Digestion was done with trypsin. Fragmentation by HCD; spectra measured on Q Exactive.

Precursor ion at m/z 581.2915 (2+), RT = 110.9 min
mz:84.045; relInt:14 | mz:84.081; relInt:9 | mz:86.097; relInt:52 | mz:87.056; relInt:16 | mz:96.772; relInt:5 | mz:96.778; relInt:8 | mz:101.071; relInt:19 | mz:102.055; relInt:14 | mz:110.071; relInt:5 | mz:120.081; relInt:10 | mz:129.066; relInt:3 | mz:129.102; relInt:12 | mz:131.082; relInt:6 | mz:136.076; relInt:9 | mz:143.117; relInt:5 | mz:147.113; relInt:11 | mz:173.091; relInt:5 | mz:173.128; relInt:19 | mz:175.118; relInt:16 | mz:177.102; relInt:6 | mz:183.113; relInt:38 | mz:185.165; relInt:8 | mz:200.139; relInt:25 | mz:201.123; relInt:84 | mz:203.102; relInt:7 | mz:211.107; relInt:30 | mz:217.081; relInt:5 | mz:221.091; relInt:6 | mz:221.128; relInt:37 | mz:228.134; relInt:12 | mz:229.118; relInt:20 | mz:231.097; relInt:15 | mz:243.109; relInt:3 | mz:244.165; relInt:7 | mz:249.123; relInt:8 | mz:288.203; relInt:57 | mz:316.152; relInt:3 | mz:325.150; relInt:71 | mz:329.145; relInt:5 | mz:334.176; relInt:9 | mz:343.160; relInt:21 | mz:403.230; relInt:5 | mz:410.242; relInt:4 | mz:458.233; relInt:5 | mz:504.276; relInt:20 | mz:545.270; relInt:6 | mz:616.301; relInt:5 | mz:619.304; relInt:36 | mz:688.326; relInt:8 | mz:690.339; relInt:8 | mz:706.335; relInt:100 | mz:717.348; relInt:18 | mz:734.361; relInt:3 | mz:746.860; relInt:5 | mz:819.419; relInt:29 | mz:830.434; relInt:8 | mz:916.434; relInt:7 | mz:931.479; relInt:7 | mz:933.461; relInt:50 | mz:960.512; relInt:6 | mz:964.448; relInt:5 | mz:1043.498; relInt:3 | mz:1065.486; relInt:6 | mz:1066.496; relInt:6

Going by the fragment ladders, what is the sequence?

From precursor m/z 581.2915 and charge 2+, the neutral mass comes to 1160.568 Da.

y ions in order from the C-terminus, measured from water plus a proton (19.018):
y1 175.118: +156.100 = R
y2 288.203: +113.085 = L/I
y3 403.230: +115.027 = D
y4 504.276: +101.046 = T
y5 619.304: +115.028 = D
y6 706.335: +87.031 = S
y7 819.419: +113.084 = L/I
y8 933.461: +114.042 = N
Delta mass, final y ion to intact peptide (MH+): 228.11 = maybe D + L/I, or E + V; order not shown

b series, reading in from the N-terminus, initial value a proton (1.007):
b2 229.118: +228.111 = maybe D + L/I, or E + V, or M + P; order not shown
b3 343.160: +114.042 = N

Partial sequence: [228.111]NLSDTDLR. L stands for leucine or isoleucine, which have the same mass.

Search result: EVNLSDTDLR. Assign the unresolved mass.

228.111 = EV (calculated 228.111)
Peptide mass: 1160.567 Da (calculated).

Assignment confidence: 0.99
Annotation: immonium E-H2O = 84.05; immonium L/I = 86.10; immonium N = 87.06; a1+ = 102.06; y1+ = 175.12; int NL-CO = 200.14; a2+ = 201.12; b2-H2O+ = 211.11; int DT = 217.08; int NL = 228.13; b2+ = 229.12; y2+ = 288.20; int LSD = 316.15; b3-H2O+ = 325.15; b3+ = 343.16; y3+ = 403.23; y8-H2O++ = 458.23; y4+ = 504.28; y5+ = 619.30; y6-H2O+ = 688.33; y6+ = 706.34; y7+ = 819.42; y8-NH3+ = 916.43; y8+ = 933.46